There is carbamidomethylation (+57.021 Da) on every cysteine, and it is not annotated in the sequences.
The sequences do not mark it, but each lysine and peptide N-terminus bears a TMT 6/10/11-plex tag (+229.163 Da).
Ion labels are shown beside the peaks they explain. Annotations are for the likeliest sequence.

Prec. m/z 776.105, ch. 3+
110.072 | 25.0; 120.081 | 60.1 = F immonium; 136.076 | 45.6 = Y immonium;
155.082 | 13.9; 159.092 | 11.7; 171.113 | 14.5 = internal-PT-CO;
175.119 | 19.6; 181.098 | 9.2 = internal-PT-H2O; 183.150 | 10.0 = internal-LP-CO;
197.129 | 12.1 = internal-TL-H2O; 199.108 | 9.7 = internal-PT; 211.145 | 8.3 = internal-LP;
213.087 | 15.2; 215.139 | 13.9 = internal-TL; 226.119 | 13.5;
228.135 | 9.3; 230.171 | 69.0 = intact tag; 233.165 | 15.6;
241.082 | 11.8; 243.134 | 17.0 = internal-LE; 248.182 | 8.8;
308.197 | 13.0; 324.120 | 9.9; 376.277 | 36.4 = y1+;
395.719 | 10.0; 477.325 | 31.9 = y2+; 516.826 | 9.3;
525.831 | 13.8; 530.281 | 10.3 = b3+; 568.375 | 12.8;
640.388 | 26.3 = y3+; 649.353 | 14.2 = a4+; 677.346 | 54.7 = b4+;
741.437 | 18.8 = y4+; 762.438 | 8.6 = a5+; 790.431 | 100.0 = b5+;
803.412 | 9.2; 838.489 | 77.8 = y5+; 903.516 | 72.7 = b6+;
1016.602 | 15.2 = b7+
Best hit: ENGFLILEETLPTYTK [0.99]
Elemental formula: C102[13C]8H174N20[15N]2O32 | Theoretical neutral mass: 2325.2874 Da | Cleavages seen: 10 of 15 | Precursor neutral mass: 2325.293 Da | Order taken from the database: E1-G3, E8-L11

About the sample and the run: This sample is of Drosophila melanogaster origin. The sample: extract: iPOND streptavidin pull-down of EdU-labelled nascent chromatin; multiplexed conditions: EdU pulse and thymidine chase replicates. Digest: trypsin. Acquired with HCD fragmentation.